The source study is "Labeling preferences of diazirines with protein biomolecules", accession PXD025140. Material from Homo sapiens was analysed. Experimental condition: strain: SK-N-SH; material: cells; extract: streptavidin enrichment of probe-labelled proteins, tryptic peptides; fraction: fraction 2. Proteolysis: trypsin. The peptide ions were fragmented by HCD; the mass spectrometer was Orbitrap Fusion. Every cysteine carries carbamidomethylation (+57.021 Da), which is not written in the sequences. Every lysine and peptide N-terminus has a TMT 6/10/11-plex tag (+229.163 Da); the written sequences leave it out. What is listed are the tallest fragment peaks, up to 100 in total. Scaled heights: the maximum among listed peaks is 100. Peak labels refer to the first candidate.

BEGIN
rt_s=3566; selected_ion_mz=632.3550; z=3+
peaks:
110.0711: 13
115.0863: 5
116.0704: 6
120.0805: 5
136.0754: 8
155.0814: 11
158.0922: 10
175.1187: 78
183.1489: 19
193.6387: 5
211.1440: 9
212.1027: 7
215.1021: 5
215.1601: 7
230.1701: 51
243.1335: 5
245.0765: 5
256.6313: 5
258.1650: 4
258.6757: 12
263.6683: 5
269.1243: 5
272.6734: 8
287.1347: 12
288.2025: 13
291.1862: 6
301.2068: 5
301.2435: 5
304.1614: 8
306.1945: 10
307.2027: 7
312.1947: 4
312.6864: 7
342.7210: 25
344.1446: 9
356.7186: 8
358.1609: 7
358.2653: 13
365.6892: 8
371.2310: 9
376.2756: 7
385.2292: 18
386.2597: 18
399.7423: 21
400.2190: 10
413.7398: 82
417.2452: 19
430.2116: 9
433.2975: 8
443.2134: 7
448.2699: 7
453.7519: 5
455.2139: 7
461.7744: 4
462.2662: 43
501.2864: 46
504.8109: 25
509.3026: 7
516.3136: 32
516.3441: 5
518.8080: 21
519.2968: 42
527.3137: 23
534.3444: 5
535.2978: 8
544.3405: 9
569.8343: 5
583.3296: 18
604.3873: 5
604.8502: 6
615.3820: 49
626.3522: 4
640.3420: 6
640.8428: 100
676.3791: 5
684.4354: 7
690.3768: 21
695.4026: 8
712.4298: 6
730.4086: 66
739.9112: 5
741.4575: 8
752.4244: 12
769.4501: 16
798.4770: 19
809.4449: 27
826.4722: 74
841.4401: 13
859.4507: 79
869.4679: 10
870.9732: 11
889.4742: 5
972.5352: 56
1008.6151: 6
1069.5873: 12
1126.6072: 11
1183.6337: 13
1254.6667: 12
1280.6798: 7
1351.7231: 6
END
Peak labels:
| m/z | ion |
|---|---|
| 175.12 | y(1) +R |
| 304.16 | y(2) +E |
| 417.25 | y(3) +I |
| 516.31 | y(4) +V |
| 615.38 | y(5) +V |
| 730.41 | y(6) +D |
| 859.45 | y(7) +E |
| 972.54 | y(8) +L |
| 1069.59 | y(9) +P |
| 535.30 | y(9)++ |
| 1126.61 | y(10) +G |
| 1183.63 | y(11) +G |
| 1254.67 | y(12) +A |
| 1351.72 | y(13) +P |
| 193.64 | b(1)++ +R |
| 544.34 | b(3) +AS |
| 272.67 | b(3)++ |
| 712.43 | b(5) +PA |
| 356.72 | b(5)++ |
| 769.45 | b(6) +G |
| 385.23 | b(6)++ |
| 826.47 | b(7) +G |
| 413.74 | b(7)++ |
| 462.27 | b(8)++ +P |
| 518.81 | b(9)++ +L |
| 583.33 | b(10)++ +E |
| 1280.68 | b(11) +D |
| 640.84 | b(11)++ |
| 690.38 | b(12)++ +V |
| 739.91 | b(13)++ +V |
| 158.09 | y(1)-NH3 |
| 287.13 | y(2)-NH3 |
| 400.22 | y(3)-NH3 |
| 841.44 | y(7)-H2O |
| 527.31 | b(3)-NH3 |
| 263.67 | b(3)-H2O++ |
| 312.19 | b(4)-H2O++ |
| 312.69 | b(4)-NH3++ |
| 695.40 | b(5)-NH3 |
| 752.42 | b(6)-NH3 |
| 809.44 | b(7)-NH3 |
| 453.75 | b(8)-NH3++ |
| 516.34 | a(3) |
| 684.44 | a(5) |
| 741.46 | a(6) |
| 798.48 | a(7) |
| 626.35 | precursor-H2O+++ |
| 155.08 | int(GP) |
| 183.15 | int(PL-CO) |
| 211.14 | int(PL) |
| 212.10 | int(GGP) |
| 215.10 | int(DV) |
| 243.13 | int(LE) |
| 245.08 | int(ED) |
| 344.14 | int(EDV) |
| 358.16 | int(LED) |
| 443.21 | int(EDVV) |
| 455.21 | int(PLED) |
| 230.17 | tag ion |
Proposed sequence: RASPAGGPLEDVVIER, almost certain
Mods: only the fixed ones | Theoretical neutral mass: 1894.0475 Da | Error: -2.3 ppm | Intensity explained: 74% | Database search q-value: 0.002 | Protein's organism: Homo sapiens | Neutral mass: 1894.043 Da | Residues whose order the peaks leave open: A2-S3